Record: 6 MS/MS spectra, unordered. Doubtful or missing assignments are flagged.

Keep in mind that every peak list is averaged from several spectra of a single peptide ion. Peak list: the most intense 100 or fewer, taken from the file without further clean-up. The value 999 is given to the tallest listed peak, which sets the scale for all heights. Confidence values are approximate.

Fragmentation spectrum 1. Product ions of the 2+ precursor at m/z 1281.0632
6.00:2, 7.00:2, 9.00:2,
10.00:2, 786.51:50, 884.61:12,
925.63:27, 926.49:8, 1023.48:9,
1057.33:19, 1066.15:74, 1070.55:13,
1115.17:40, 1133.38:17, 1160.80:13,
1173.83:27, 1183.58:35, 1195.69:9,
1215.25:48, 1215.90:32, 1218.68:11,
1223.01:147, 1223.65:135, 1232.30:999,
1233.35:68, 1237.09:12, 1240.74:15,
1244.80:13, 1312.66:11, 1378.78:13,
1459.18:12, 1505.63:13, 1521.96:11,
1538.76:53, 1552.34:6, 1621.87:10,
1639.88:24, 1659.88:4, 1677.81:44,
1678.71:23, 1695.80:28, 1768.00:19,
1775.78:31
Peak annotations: 1232.30 [parent-98^2]; 1223.01 [b23^2]; 1066.15 [b21-98^2]; 1538.76 [y14]; 786.51 [y8]; 1677.81 [b16-98]; 1115.17 [b21^2]; 1183.58 [y11]; 1775.78 [b16]; 925.63 [b10-98]; 1173.83 [b23-98^2]; 1639.88 [y15]; 1678.71 [b16-98+i]; 1023.48 [b10]; 926.49 [b10-98+i]
Ranking:
- Q[Gln->pyro-Glu]GGAS[Phospho]QSDKTPEELFHPLGADSQV, about even, 50%
- Q[Gln->pyro-Glu]GGASQS[Phospho]DKTPEELFHPLGADSQV, less likely, 35%
The doubt is over which residue is modified.

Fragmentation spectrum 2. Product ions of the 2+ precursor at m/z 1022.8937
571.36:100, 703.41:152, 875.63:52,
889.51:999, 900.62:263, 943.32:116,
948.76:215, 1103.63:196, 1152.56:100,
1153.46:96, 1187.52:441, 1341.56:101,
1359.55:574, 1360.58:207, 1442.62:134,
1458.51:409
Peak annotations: 889.51 [y8]; 1359.55 [b13-98]; 1187.52 [b11-98]; 900.62 [y16^2]; 1360.58 [b13-98+i]; 1103.63 [y10]; 703.41 [y6]; 571.36 [y5-17]
Ranking:
- NMNDENGS[Phospho]TIEGDPNTEK, more likely than not, 80%
- NMNDENGST[Phospho]IEGDPNTEK, less likely, 5%
The doubt is over which residue is modified.

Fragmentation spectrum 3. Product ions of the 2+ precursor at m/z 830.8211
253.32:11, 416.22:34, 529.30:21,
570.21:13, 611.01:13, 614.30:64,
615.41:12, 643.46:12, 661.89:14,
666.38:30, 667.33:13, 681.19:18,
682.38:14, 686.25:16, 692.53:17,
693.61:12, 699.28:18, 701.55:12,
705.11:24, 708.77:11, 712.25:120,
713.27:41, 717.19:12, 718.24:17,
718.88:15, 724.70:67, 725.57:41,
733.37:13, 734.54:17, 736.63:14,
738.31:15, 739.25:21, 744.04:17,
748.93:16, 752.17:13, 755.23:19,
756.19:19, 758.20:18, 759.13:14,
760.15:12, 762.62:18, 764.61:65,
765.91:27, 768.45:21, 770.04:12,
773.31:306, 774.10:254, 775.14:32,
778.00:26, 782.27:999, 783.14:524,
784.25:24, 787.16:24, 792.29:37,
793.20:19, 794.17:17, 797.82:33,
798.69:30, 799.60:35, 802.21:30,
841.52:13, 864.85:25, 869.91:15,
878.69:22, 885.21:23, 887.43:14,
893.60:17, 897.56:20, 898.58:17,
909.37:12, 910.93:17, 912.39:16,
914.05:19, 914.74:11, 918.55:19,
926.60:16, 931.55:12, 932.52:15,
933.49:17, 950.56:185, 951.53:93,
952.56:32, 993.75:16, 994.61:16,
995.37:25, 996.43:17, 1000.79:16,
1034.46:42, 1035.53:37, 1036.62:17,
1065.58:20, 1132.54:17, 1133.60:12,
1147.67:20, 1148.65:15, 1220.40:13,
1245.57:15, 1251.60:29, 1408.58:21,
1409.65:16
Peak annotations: 782.27 [parent-98^2]; 773.31 [y11^2]; 1034.46 [y8-98]; 416.22 [b3]; 666.38 [b5]; 995.37 [y7]; 529.30 [b4]; 1408.58 [y10]; 1147.67 [y9-98]; 996.43 [y7+i]; 1409.65 [y10+i]; 1148.65 [y9-98+i]; 667.33 [b5+i]
Ranking:
- DHYIHS[Phospho]EEEYMK, highly likely, 95%
Modifications: phosphorylation on S6
Order taken from the database: S6-K12

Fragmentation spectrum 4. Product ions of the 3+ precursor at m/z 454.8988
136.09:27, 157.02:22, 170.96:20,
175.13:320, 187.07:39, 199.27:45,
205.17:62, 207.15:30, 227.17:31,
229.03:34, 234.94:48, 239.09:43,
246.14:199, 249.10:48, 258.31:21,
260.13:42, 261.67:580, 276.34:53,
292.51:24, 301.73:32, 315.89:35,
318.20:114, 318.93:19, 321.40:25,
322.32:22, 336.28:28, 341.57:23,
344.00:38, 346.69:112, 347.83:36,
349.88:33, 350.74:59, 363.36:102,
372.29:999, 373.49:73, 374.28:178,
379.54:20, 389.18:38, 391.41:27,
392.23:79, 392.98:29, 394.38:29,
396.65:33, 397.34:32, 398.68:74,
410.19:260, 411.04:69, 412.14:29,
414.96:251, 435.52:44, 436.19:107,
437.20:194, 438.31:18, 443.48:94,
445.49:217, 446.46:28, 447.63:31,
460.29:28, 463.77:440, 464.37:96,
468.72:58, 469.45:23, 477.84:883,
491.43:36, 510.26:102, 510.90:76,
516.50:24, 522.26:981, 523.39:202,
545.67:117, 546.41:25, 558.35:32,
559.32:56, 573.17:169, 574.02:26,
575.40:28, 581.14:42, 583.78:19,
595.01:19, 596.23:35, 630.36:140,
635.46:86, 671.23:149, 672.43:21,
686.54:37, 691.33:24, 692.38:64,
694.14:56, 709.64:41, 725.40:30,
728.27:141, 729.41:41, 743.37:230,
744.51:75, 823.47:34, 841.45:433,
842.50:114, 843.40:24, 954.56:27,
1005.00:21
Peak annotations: 372.29 [b7-98^2]; 522.26 [y4]; 477.84 [b8^2]; 261.67 [y4^2]; 841.45 [b7]; 175.13 [y1]; 743.37 [b7-98]; 523.39 [y4+i]; 246.14 [y2]; 671.23 [b5]; 728.27 [b6]; 630.36 [b6-98]; 545.67 [b10-98^2]; 318.20 [y5^2]; 842.50 [b7+i]; 346.69 [y6^2]; 510.26 [b9-98^2]; 635.46 [y5]; 744.51 [b7-98+i]; 692.38 [y6]; 729.41 [b6+i]; 315.89 [b6-98^2]; 460.29 [b4-98]; 136.09 [imm(Y)]; 672.43 [b5+i]
Ranking:
- FKS[Phospho]DLGLIYAR, almost certain, 99%
Modifications: phosphorylation on S3
Order taken from the database: F1-L5

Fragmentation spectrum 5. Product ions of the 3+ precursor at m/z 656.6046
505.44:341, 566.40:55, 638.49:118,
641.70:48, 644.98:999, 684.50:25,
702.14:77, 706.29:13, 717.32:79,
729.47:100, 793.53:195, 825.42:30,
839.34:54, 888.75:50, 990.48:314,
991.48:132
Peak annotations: 990.48 [y7]; 793.53 [y12^2]; 991.48 [y7+i]; 717.32 [b6]; 702.14 [b11^2]; 825.42 [y6-18]
Ranking:
- KS[Phospho]SYGNNM[Oxidation]FDYNYLR, about even, 40%
- KSS[Phospho]YGNNM[Oxidation]FDYNYLR, less likely, 35%
- KSSY[Phospho]GNNM[Oxidation]FDYNYLR, less likely, 10%
The doubt is over which residue is modified.

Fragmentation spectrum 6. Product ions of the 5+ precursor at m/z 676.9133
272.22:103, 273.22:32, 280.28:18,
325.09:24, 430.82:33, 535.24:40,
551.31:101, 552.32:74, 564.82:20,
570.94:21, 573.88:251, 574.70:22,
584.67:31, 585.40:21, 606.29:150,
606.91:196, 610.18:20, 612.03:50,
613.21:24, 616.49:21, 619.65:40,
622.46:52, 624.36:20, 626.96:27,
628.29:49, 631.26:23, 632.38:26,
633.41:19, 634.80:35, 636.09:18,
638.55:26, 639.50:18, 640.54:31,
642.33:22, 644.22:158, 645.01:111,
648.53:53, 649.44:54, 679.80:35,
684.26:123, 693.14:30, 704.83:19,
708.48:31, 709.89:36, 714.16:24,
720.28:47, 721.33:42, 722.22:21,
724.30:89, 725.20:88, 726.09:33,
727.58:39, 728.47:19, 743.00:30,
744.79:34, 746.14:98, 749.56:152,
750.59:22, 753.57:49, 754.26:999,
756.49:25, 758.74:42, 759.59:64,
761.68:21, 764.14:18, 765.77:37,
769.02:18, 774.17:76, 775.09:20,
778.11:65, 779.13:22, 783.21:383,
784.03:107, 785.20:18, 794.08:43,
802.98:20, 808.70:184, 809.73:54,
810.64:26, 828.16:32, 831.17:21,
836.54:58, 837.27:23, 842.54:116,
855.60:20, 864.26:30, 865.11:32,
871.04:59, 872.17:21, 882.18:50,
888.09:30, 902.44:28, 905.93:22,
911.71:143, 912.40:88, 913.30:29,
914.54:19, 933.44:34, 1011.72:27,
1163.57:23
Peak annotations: 783.21 [b14^2]; 573.88 [y14-98^3]; 808.70 [b20^3]; 644.22 [b12^2]; 606.29 [y14^3]; 911.71 [b23^3]; 272.22 [y2]; 551.31 [y5-98]; 649.44 [y5]; 720.28 [y6]
Ranking:
- DSAKPLDKFGNIYDYHYEHETHAPLS[Phospho]PR, almost certain, 98%
Modifications: phosphorylation on S26
Order taken from the database: D1-I12, Y13-D14, Y15-E20, T21-H22, P24-S26, P27-R28

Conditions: In terms of species, the sample is from Plasmodium falciparum. Peptide fragmentation: CID. The fragment scans are low resolution (about ±0.5 m/z).